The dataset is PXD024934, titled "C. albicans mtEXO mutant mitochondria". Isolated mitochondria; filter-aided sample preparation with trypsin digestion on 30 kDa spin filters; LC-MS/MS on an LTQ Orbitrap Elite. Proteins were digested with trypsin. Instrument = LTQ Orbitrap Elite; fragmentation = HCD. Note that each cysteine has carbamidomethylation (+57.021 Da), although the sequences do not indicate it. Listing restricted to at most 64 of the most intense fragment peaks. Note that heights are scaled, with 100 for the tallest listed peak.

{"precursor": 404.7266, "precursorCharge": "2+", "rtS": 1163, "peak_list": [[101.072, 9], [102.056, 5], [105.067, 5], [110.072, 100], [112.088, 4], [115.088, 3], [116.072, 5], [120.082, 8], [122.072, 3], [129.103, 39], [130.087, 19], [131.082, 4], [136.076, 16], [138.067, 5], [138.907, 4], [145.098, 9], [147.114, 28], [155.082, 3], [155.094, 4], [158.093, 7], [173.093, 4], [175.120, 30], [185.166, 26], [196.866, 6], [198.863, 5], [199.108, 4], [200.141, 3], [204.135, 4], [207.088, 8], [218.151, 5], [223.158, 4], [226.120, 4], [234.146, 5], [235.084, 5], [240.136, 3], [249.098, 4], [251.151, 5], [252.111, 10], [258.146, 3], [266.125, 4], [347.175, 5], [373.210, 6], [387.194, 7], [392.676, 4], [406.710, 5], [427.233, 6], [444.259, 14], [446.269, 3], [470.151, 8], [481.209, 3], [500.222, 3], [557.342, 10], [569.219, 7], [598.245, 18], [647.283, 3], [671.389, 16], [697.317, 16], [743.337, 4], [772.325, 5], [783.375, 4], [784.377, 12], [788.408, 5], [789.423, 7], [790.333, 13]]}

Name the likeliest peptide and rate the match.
{"HNIPTAR": "95%"}

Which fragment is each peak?
110.072 [immonium H] | 112.088 [immonium R-NH3] | 158.093 [y1-NH3] | 175.120 [y1] | 235.084 [b2-NH3] | 252.111 [b2] | 427.233 [y4-NH3] | 444.259 [y4] | 557.342 [y5] | 671.389 [y6]

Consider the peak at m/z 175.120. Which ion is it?
Ion: y1. m/z: 175.120. Corresponds to the last residue (R), charge 1+.

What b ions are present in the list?
b2.